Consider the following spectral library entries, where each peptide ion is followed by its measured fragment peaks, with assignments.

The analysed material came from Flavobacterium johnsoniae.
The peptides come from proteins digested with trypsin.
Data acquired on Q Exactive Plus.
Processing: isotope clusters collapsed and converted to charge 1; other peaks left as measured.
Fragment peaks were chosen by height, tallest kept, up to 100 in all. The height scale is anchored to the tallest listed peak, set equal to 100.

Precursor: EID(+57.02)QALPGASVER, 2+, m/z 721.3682
101.071  2 <imm. Q>
105.066  2
110.072  5
115.329  2
120.081  6
129.102  17
130.086  2
136.076  3
138.055  37
138.090  2
138.638  2
145.061  4
147.113  3
157.061  2
158.092  2 <y1-NH3>
159.076  3 <int AS>
175.119  5 <y1>
187.143  6
190.082  2
197.129  2
203.066  6
207.113  2
215.139  12 <a2>
216.098  5 <int GAS>
226.082  2
229.026  2
229.063  6
235.641  2
243.134  2 <b2>
270.574  2
274.103  5
301.113  11 <int D(+57.02)Q>
355.121  2
364.162  3
372.149  9 <int D(+57.02)QA>
397.170  16 <b3-H2O>
415.184  3 <b3>
479.191  6
485.234  5 <int ID(+57.02)QA>
490.259  2 <y4>
525.232  6 <b4-H2O>
596.266  11 <b5-H2O>
614.274  6 <b5>
615.149  2
623.242  2
687.647  4
693.289  2
702.817  5
715.371  100 <y7>
749.356  2
800.877  3
801.365  2
807.382  3 <b7-NH3>
808.856  2
810.890  2
811.377  2
828.454  19 <y8>
899.494  23 <y9>
1027.535  8 <y10>
1028.558  2
1041.421  4
1170.540  3
1199.585  6 <y11>
1617.743  32
Estimated confidence: fairly confident

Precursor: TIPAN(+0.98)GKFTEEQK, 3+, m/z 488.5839
101.071  8 <imm. Q>
102.055  2 <imm. E>
108.655  2
110.071  4
120.081  21 <imm. F>
129.102  31 <y1-H2O>
130.086  5 <y1-NH3>
136.076  9
138.091  2 <y2++>
141.102  12 <int PA-CO>
143.118  4
147.112  14 <y1>
149.045  4
167.055  11
169.097  7 <int PA>
175.106  2
175.119  3
178.053  4
187.144  68 <a2>
199.180  4
207.113  4
210.025  3
215.139  12 <b2>
227.174  5
233.164  3
240.134  2
244.128  2
248.160  2
261.158  2
262.139  39
274.017  2
275.172  3 <y2>
284.123  6 <int PAN(+0.98)>
333.015  4
357.215  2
375.225  4
400.984  15
418.994  100
444.257  5
471.217  3
616.302  4 <y5-H2O>
634.300  4 <y5>
718.261  2
751.365  5
781.366  6 <y6>
966.485  4 <y8>
1064.494  7 <y9-NH3>
1081.501  4
1081.516  21 <y9>
1152.547  10 <y10>
1249.603  34 <y11>
Estimated confidence: confident